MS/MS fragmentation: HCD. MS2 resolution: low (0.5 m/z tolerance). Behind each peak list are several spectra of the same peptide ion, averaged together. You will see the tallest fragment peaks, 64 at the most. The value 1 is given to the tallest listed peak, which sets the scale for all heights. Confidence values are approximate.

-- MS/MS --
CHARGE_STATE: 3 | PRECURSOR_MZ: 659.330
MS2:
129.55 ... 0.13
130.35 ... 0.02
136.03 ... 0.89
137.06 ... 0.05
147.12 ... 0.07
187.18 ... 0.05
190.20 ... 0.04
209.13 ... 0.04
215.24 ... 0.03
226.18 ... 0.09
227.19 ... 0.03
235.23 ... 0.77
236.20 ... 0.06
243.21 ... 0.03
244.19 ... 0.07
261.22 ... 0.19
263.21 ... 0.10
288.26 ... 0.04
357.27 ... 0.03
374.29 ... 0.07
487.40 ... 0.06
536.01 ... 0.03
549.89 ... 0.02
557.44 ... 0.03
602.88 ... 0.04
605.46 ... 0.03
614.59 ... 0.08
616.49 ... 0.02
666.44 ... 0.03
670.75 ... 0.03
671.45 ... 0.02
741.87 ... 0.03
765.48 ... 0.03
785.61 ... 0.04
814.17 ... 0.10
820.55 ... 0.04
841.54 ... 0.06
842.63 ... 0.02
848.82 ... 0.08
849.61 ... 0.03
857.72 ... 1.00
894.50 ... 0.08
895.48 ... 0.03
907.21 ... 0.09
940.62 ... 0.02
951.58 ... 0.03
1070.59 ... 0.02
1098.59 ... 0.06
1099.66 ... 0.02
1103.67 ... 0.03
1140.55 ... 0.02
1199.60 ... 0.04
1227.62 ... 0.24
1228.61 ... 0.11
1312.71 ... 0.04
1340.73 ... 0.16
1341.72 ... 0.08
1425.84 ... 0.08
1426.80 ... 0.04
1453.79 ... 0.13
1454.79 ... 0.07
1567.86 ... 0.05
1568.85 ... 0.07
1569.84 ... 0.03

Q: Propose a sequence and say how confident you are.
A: {"YVSGSYDRVEGFELLNK": "99%"}

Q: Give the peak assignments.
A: y1 = 147.12; y2 = 261.22; y3 = 374.29; y4 = 487.40; y5 = 616.49; y7 = 820.55; y10 2+ = 602.88; y12 2+ = 741.87; y13 2+ = 785.61; y14 2+ = 814.17; y15 2+ = 857.72; y16 2+ = 907.21; b2 = 263.21; y2-H2O = 243.21; y3-NH3 = 357.27; a2 = 235.23; y15-H2O 2+ or y15-NH3 2+ = 848.82; immonium Y = 136.03

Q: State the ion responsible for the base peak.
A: The peak at m/z 857.72 is y15 2+: the last 15 residues (SGSYDRVEGFELLNK), charge 2+.

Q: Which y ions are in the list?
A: y1, y2, y3, y4, y5, y7, y10, y12, y13, y14, y15 and y16.

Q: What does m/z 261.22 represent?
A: The signal at m/z 261.22 corresponds to y2, namely the last 2 residues (NK), charge 1+.